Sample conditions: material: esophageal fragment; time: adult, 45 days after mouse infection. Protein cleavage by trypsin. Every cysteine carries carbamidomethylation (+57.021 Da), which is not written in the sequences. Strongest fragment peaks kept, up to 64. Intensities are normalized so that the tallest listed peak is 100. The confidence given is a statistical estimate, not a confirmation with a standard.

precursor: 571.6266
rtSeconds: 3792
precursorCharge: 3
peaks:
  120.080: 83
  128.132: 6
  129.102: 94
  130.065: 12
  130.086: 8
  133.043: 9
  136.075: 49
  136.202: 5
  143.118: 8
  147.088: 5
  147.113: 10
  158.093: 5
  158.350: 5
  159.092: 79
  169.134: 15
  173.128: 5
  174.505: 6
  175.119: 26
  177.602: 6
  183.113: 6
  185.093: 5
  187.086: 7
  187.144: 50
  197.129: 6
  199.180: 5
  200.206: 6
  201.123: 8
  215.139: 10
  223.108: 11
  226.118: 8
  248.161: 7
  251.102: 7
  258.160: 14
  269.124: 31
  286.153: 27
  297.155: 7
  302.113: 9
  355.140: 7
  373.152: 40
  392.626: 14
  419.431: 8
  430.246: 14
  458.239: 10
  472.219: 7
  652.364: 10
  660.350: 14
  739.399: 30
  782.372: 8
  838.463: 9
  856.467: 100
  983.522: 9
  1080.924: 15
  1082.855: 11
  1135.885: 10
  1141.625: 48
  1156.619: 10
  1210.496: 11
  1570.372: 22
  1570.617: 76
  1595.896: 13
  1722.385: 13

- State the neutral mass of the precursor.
  Applying (m/z − 1.00728) × 3 yields 1711.858 Da.

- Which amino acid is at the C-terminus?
  Lysine (K).

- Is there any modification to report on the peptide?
  None to report.

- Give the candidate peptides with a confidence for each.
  {"TLGWICGSVSYLQTK": "near certain, 99%"}

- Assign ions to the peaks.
  y_1-H2O 129.10 | y_1-NH3 130.09 | immonium C(cam) 133.04 | immonium Y 136.08 | y_1 147.11 | immonium W 159.09 | a_2 187.14 | b_2-H2O 197.13 | b_2 215.14 | y_2 248.16 | a_4 430.25 | b_4 458.24 | y_5 652.36 | y_6 739.40 | y_7 838.46

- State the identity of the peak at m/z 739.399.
  The peak at m/z 739.399 belongs to y_6, i.e. the last 6 residues (SYLQTK), charge 1+.